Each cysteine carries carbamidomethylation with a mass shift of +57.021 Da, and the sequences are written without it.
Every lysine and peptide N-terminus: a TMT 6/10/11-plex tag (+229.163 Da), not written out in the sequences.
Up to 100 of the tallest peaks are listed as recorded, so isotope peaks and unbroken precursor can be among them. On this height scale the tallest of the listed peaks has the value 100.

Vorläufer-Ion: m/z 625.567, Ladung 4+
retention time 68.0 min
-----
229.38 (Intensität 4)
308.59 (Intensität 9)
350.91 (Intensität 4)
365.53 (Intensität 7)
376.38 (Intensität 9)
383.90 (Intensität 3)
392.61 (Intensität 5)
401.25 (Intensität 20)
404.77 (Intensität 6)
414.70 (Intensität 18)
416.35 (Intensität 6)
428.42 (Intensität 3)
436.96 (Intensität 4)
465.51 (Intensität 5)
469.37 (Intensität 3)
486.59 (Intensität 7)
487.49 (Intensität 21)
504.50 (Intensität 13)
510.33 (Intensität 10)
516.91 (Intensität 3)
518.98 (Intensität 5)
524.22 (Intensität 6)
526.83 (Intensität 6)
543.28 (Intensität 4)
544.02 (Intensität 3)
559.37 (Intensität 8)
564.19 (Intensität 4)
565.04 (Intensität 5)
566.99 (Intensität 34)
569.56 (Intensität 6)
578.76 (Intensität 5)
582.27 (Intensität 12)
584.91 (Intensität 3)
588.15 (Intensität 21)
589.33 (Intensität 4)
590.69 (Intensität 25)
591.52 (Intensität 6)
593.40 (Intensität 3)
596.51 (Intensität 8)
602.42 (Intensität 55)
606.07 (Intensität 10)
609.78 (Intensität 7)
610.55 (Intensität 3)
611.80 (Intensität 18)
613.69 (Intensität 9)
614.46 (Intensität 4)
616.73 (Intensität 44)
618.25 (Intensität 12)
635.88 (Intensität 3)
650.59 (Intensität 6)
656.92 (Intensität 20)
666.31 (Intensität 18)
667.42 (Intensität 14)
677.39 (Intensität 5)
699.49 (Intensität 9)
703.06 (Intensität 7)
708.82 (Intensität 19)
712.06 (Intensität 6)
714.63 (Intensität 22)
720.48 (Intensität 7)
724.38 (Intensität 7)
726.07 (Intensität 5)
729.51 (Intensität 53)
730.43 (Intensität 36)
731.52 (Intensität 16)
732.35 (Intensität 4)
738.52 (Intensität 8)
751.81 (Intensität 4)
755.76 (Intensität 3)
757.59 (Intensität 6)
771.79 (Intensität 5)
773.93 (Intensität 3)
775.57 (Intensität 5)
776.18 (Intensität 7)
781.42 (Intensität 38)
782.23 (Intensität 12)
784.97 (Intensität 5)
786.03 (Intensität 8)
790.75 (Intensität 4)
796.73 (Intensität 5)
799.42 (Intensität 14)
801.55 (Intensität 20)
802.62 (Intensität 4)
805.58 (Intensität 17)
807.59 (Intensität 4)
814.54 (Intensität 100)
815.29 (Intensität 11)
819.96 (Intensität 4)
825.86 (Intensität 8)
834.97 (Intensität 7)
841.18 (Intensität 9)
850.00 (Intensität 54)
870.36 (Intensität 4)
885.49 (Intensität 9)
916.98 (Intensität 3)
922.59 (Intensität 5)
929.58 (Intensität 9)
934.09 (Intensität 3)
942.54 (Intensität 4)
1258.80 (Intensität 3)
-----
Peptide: VSAENAAGLSEPSPPSAYQK with a calcium ion in place of two protons (+37.947 Da) (unlocalised) (90%)
Protein: Titin (Ttn, A2ASS6); Location: 24600-24619; Neutral mass: 2498.239 Da
Fragment annotation:
mz,ion
376.38,y1+
416.35,b2+
487.49,b3+
504.50,y2+
510.33,y7++
602.42,y9++
616.73,b4+
729.51,y11++
738.52,y4+
786.03,y12++
801.55,b6+
802.62,b6+ M+1
805.58,y13-H2O++
807.59,y5-H2O+
814.54,y13++
841.18,y14-H2O++
850.00,y14++
885.49,y15++
922.59,y6+
929.58,b8+
942.54,y16++

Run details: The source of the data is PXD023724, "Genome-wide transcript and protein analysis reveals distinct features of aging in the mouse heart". organism=Mus musculus. Conditions of this sample: strain: Diversity Outbred; material: heart; mixed in run: 10 mice of ages 6, 12 and 18 months, both sexes. Proteolysis was carried out with trypsin. Acquisition details: instrument Orbitrap Fusion, fragmentation CID. Fragment masses are of low resolution, good to about 0.5 m/z.